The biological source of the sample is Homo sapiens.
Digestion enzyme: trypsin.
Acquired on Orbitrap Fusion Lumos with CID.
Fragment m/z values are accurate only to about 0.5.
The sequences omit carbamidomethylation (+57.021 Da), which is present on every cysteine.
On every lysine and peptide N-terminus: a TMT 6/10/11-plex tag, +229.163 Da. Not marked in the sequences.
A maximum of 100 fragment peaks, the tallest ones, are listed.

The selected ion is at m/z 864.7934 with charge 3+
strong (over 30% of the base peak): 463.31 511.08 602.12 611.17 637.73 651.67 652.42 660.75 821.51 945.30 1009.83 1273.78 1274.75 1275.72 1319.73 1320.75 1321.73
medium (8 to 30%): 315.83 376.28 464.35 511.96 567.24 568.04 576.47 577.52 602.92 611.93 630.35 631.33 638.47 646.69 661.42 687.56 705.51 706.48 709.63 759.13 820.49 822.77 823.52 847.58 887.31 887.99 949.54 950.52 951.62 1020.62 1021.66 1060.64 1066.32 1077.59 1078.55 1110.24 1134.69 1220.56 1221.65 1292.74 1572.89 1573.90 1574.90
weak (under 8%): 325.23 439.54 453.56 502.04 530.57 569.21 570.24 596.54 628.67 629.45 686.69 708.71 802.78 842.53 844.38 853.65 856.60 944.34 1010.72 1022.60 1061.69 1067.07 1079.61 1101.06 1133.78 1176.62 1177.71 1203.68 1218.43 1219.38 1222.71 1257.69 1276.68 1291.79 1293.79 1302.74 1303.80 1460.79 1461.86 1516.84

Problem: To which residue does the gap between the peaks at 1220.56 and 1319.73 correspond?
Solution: The interval measures 99.17 and matches valine (V), residue mass 99.07.

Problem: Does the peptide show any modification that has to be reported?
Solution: No, none to report.

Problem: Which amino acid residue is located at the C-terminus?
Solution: K = lysine.

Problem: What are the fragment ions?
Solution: 376.28 y1 +K | 463.31 y2 +S | 576.47 y3 +L | 705.51 y4 +E | 820.49 y5 +D | 949.54 y6 +E | 1077.59 y7 +Q | 1176.62 y8 +V | 1273.78 y9 +P | 637.73 y9^2+ | 1572.89 y12 +ISV | 630.35 b3 +RED | 315.83 b3^2+ | 1020.62 b6 +FQD | 511.08 b6^2+ | 1133.78 b7 +I | 1220.56 b8 +S | 611.17 b8^2+ | 1319.73 b9 +V | 660.75 b9^2+ | 822.77 b12^2+ +PVQ | 887.31 b13^2+ +E | 1060.64 y7-17 | 1203.68 b8-17 | 1302.74 b9-17 | 464.35 y2 13C | 577.52 y3 13C | 1061.69 y7-17 13C | 1177.71 y8 13C | 1221.65 b8 13C | 1303.80 b9-17 13C

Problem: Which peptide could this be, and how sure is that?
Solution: REDFQDISVPVQEDELSK - 0.99

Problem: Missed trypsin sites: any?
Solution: 1 left uncut: after R1.